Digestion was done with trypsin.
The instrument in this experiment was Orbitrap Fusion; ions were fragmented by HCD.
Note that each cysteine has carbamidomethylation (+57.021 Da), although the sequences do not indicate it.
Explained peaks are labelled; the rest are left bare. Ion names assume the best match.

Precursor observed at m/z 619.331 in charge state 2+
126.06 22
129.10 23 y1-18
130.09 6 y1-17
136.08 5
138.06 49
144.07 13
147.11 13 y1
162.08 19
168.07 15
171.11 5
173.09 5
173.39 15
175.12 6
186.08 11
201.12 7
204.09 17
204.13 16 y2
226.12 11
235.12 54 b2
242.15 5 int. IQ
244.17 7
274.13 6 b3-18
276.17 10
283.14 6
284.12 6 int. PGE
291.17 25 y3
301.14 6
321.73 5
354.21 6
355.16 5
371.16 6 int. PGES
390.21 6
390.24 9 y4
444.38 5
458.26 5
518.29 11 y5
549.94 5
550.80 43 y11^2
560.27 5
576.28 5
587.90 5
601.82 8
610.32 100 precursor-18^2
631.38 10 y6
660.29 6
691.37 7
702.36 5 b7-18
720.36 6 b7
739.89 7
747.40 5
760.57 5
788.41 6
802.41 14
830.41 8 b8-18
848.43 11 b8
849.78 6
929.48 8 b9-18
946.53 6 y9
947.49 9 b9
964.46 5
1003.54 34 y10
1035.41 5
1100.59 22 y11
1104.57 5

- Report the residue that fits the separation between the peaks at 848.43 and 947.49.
  They sit 99.06 apart, and that matches valine (V) (residue mass 99.07).

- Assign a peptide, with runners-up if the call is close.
  HPGESVIQVSGK, 0.99

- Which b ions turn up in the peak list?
  b2, b7, b8 and b9.

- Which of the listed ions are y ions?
  y1, y2, y3, y4, y5, y6, y9, y10 and y11.

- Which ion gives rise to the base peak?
  The ion observed at m/z 610.32 is precursor-18^2. It represents the whole peptide after loss of water.